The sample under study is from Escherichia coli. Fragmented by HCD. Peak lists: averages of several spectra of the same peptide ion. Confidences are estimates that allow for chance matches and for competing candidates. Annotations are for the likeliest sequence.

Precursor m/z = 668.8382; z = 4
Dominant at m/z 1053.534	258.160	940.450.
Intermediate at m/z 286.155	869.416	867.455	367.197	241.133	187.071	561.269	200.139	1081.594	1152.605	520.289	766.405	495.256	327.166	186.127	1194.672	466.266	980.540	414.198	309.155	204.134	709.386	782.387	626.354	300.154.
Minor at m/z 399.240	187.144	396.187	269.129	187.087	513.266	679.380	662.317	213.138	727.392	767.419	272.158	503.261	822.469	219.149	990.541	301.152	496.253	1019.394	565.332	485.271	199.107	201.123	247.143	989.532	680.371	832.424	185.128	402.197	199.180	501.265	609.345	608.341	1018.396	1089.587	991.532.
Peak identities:
* 561.27 = y5
* 662.32 = y6 +T
* 989.53 = y9 +TLL
* 1018.40 = b8
* 201.12 = a2
* 990.54 = y9 isotope
* 991.53 = y9 2nd isotope
* 1019.39 = b8 isotope
ID: N[+0.9840]IDNEHMYLDPIKVTLLTPGMEK
Posterior probability: 0.45
Other possibilities: NIDN[+0.9840]EHMYLDPIKVTLLTPGMEK 0.15; something unlisted 0.40
Too few site-determining ions to place the modification firmly.